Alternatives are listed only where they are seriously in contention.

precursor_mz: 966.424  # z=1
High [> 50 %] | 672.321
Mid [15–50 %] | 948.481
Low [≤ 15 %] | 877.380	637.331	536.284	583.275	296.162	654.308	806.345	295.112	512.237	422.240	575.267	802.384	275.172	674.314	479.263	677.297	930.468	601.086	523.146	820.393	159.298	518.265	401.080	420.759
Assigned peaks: y6 575.267; y7 672.321; b2 295.112; b6 677.297; b7 806.345; b8 877.380; y7-H2O 654.308; int. PPT 296.162; int. PPTSE 512.237; int. PPTSEA 583.275
Call: YMPPTSEAA
Probability correct: 99%
Molecular formula: C42H63N9O15S; Theoretical neutral mass: 965.4164 Da; Bond coverage: 5 of 8; Order not fixed by the main ion series: Y1-M2, P4-S6

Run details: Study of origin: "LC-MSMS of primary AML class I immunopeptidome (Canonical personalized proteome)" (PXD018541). The sample originates from Homo sapiens. Sample conditions: material: leukemic blasts; clinical group: acute myeloid leukemia; extract: MHC class I peptides. The samples were not digested with a protease. Instrument = Q Exactive HF.